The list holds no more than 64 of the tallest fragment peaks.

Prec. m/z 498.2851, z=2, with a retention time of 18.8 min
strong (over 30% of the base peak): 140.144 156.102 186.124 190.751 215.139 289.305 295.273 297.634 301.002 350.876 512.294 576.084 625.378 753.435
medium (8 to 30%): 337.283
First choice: EIQLK(+72.02)HR (85%)
Modifications: lactylation on K5; Chemical formula: C43H74N14O13; Calculated monoisotopic mass: 994.5560 Da; Precursor error: -0.3 ppm; Share of listed intensity explained: 27%; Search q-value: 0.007; Neutral mass: 994.556 Da; Order taken from the database: E1-I2, K5-R7
Identified fragments:
- a2, 215.139
- y3, 512.294
- y5, 753.435
- y4, 625.378

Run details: Organism of origin: Frankliniella sp. BIOUG14947-G11. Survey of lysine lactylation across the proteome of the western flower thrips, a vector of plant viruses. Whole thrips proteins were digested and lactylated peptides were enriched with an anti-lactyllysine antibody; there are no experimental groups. The proteins had been digested by trypsin. The spectra come from Q Exactive HF, and fragmentation was by HCD.